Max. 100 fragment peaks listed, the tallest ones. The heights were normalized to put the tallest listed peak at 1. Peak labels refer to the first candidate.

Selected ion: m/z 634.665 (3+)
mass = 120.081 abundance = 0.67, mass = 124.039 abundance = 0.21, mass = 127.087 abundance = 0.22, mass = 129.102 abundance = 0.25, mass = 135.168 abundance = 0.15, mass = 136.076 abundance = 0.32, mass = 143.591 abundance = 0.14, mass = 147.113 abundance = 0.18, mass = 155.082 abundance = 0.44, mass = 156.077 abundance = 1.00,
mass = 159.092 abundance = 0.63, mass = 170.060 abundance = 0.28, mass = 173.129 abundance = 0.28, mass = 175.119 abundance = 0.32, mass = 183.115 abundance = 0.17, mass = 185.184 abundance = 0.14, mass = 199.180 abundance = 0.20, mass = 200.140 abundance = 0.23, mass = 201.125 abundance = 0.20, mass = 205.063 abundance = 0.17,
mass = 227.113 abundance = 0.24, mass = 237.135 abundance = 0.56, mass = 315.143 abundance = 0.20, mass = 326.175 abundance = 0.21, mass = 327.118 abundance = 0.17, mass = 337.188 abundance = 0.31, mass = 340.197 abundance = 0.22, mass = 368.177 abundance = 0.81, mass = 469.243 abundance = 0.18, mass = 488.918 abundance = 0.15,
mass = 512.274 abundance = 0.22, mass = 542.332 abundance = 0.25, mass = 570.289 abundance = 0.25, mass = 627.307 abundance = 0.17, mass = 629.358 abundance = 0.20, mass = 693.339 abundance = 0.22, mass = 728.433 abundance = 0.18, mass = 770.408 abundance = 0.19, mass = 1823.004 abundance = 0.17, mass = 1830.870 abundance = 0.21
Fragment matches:
| m/z | ion |
|---|---|
| 156.077 | y1 +H |
| 227.113 | y2 +A |
| 340.197 | y3 +L |
| 469.243 | y4 +E |
| 570.289 | y5 +T |
| 770.408 | y7 +TV |
| 512.274 | y10++ +PGV |
| 237.135 | b2 +VH |
| 368.177 | b3 +M |
| 693.339 | b6 +PEV |
| 326.175 | y6-H2O++ |
Likeliest peptide: VHMPEVVSPGVTVTELAH
Conf.: 0.99
Modifications: none | Bonds covered: 10 of 17 | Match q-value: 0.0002 | Source protein: Class B acid phosphatase (aphA, B4ET41) | Protein positions: 25-42 | Species: Proteus mirabilis | Measured neutral mass: 1900.973 Da

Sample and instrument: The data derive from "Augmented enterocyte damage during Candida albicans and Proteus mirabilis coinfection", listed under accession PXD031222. Species listed for the study: Candida albicans and Proteus mirabilis HI4320. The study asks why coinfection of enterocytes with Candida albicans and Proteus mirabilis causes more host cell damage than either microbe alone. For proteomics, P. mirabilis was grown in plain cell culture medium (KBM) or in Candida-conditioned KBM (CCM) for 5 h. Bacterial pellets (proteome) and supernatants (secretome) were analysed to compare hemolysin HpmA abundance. Experimental condition: strain: HI4320; medium: KBM cell culture medium; treatment: none (unconditioned medium); time: 5 h. The protein sample was treated with trypsin for digestion. The peptides were measured on Q Exactive HF.